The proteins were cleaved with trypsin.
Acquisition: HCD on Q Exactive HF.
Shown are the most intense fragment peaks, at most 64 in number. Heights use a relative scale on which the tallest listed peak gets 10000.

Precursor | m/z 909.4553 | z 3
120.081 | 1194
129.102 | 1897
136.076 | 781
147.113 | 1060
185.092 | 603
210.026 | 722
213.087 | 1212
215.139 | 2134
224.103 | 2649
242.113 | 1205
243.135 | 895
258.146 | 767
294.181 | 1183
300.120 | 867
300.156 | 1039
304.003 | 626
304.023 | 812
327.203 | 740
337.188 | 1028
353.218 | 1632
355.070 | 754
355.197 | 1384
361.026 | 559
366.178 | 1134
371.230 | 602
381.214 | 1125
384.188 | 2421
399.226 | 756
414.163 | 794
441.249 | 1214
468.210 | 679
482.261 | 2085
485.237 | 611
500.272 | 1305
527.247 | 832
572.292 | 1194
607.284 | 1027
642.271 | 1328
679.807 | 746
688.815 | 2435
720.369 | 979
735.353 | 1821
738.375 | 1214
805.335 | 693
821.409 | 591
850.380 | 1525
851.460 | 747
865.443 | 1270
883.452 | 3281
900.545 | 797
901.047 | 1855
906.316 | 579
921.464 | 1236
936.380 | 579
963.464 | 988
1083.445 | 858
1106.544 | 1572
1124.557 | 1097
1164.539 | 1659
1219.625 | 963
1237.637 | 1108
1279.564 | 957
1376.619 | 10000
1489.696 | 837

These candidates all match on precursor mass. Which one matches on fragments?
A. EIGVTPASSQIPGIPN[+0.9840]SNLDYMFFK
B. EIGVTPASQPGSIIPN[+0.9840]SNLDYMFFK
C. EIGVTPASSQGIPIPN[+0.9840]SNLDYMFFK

Candidate B: EIGVTPASQPGSIIPN[+0.9840]SNLDYMFFK. b and y ions matched in the spectrum: 17 for A, 19 for B and 17 for C.

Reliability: high
Identified fragments: 120.081 -> F immonium; 129.102 -> y1-H2O; 136.076 -> Y immonium; 147.113 -> y1; 185.092 -> PN[+0.9840]-CO internal; 213.087 -> PN[+0.9840] internal; 215.139 -> a2; 224.103 -> PGS-H2O internal; 242.113 -> PGS internal; 243.135 -> b2; 258.146 -> GVT internal; 294.181 -> y2; 300.120 -> PN[+0.9840]S internal; 300.156 -> b3; 355.197 -> GVTP internal; 371.230 -> a4; 381.214 -> b4-H2O; 384.188 -> PASQ internal; 399.226 -> b4; 414.163 -> PN[+0.9840]SN internal; 441.249 -> y3; 482.261 -> b5-H2O; 500.272 -> b5; 527.247 -> PN[+0.9840]SNL internal; 572.292 -> y4; 642.271 -> PN[+0.9840]SNLD internal; 679.807 -> y11-H2O 2+; 688.815 -> y11 2+; 735.353 -> y5; 850.380 -> y6; 865.443 -> b9-H2O; 883.452 -> b9; 963.464 -> y7; 1106.544 -> b12-H2O; 1124.557 -> b12; 1164.539 -> y9; 1219.625 -> b13-H2O; 1237.637 -> b13; 1279.564 -> y10; 1376.619 -> y11; 1489.696 -> y12